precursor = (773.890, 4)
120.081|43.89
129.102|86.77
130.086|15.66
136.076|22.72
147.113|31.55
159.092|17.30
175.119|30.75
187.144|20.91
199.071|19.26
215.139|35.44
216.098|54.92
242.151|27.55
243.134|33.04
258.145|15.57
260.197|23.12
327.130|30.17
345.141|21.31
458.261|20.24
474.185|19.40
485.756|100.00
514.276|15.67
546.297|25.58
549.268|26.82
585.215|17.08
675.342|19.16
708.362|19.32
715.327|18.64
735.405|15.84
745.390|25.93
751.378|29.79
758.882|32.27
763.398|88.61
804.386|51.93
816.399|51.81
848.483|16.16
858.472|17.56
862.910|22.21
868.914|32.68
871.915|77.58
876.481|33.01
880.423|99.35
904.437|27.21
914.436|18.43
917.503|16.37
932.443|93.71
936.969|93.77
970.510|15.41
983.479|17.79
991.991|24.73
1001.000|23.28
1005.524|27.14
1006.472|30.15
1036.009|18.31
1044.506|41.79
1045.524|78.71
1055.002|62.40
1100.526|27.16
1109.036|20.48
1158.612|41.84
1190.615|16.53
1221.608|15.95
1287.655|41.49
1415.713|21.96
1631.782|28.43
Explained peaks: 147.11 [y1+]; 546.30 [y4+]; 675.34 [y5+]; 804.39 [y6+]; 932.44 [y7+]; 1045.52 [y8+]; 1158.61 [y9+]; 1287.66 [y10+]; 1415.71 [y11+]; 708.36 [y11++]; 758.88 [y12++]; 1631.78 [y13+]; 816.40 [y13++]; 880.42 [y14++]; 936.97 [y15++]; 1001.00 [y16++]; 1044.51 [y17++]; 1109.04 [y18++]; 215.14 [b2+]; 458.26 [b4+]; 763.40 [b7+]; 876.48 [b8+]; 1005.52 [b9+]; 129.10 [y1-H2O+]; 130.09 [y1-NH3+]; 258.15 [y2-H2O+]; 914.44 [y7-H2O+]; 871.92 [y14-NH3++]; 991.99 [y16-H2O++]; 1036.01 [y17-NH3++]; 1100.53 [y18-NH3++]; 745.39 [b7-H2O+]; 858.47 [b8-H2O+]; 187.14 [a2+]; 735.41 [a7+]; 848.48 [a8+]; 216.10 [SQ internal]; 242.15 [QL internal]; 243.13 [LE internal]; 327.13 [ESQ-H2O internal]; 345.14 [ESQ internal]; 474.19 [DTQE internal]; 120.08 [imm. F]
Proposed peptides:
* LTKDFSALESQLQDTQELLQEENRQ[+0.9840]K: 0.50
* LTKDFSALESQLQDTQELLQEEN[+0.9840]RQK: 0.45
The doubt is over which residue is modified.
Neutral mass: 3091.531 Da

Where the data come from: The sample was prepared from Homo sapiens. Sample details: clinical group: histologically normal; time: fetal; material: gut; extract: basic reversed-phase peptide fractionation; method: basic reversed-phase fractionation, LTQ Orbitrap Elite; fraction: 11. Proteins were subjected to digestion with trypsin. These are HCD spectra.